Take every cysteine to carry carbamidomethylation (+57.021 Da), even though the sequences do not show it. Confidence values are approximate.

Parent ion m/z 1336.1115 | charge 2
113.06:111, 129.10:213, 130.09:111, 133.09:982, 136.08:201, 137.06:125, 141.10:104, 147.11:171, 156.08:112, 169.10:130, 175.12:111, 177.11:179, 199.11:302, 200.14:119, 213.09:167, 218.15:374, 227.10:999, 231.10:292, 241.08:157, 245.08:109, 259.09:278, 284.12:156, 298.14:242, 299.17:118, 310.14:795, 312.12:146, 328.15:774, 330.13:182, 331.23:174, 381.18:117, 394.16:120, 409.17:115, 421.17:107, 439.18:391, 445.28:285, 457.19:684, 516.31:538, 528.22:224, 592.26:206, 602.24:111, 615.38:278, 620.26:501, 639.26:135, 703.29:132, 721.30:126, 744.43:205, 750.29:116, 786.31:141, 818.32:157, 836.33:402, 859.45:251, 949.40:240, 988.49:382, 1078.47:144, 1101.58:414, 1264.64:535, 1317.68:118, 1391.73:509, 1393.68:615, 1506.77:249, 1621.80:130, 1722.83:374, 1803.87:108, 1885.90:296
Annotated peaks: 147.11: y1 +K, 218.15: y2 +A, 331.23: y3 +I, 445.28: y4 +N, 516.31: y5 +A, 615.38: y6 +V, 744.43: y7 +E, 859.45: y8 +D, 988.49: y9 +E, 1101.58: y10 +L, 1264.64: y11 +Y, 1393.68: y12 +E, 1506.77: y13 +I, 1621.80: y14 +D, 1722.83: y15 +T, 1885.90: y16 +Y, 259.09: b2 +EE, 330.13: b3 +A, 786.31: b7, 129.10: y1-H2O, 130.09: y1-NH3, 200.14: y2-H2O, 241.08: b2-H2O, 312.12: b3-H2O, 409.17: b4-H2O, 639.26: b6-H2O, 231.10: a2, 141.10: int(AP-CO), 169.10: int(AP), 199.11: int(PE-CO), 227.10: int(PE), 245.08: int(ED), 298.14: int(EAP), 299.17: int(ANI), 310.14: int(PET-H2O), 328.15: int(PET), 394.16: int(TEY), 457.19: int(PETE), 620.26: int(PETEY), 721.30: int(PETEYT), 136.08: imm(Y)
Best hit: EEAPETEYTDIEYLEDEVANIAK [99%]
Mods: none; Matched intensity: 71%; Bond coverage: 18 of 22; Source protein: Zinc finger protein 91 isoform X1 (LOC118278924, A0A9R0DHW4); Species: Spodoptera frugiperda

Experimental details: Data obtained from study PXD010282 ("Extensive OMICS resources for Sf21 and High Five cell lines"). Species in the dataset: Spodoptera frugiperda and Trichoplusia ni. Conditions of this sample: strain: Sf21; material: cells; extract: tryptic peptides, high pH reversed-phase prefractionated; method: MaxQuant Andromeda peak list, HCD FTMS. Proteins were proteolysed with trypsin. Fragment peaks have been charge-reduced to 1+ wherever their charge could be determined.